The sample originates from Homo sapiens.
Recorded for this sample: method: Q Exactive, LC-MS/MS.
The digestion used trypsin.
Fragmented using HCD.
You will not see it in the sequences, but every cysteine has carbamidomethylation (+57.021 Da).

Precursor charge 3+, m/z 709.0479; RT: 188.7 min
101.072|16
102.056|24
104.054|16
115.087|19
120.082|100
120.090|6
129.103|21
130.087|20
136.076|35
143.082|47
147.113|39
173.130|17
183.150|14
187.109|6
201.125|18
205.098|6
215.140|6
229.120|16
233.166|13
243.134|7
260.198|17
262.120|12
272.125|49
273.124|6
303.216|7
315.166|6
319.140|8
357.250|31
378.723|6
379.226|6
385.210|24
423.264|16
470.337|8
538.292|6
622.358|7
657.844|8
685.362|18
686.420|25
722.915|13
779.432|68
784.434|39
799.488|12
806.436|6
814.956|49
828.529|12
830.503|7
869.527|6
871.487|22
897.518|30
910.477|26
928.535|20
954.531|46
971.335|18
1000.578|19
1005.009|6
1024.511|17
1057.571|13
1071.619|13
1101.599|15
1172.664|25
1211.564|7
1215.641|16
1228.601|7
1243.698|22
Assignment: VSQVRDVIGFNMAGLDYLK 0.99
Mods: none; Chemical formula: C95H153N25O28S; Cleavages seen: 13 of 18; Protein: WD repeat-containing protein 3 (WDR3, Q9UNX4); Taxon: Homo sapiens
Interpreted peaks: 147.113 y_1; 260.198 y_2; 423.264 y_3; 538.292 y_4; 779.432 y_7; 910.477 y_8; 1024.511 y_9; 1228.601 y_11; 187.109 b_2; 315.166 b_3; 685.362 b_6; 784.434 b_7; 897.518 b_8; 954.531 b_9; 1101.599 b_10; 1215.641 b_11; 129.103 y_1-H2O; 130.087 y_1-NH3; 1211.564 y_11-NH3; 1005.009 y_18-NH3++; 869.527 a_8; 201.125 internal LD-CO; 205.098 internal GF; 229.120 internal LD; 262.120 internal FN; 319.140 internal GFN; 385.210 internal DVIG; 101.072 Imm-Q; 104.054 Imm-M; 120.082 Imm-F; 136.076 Imm-Y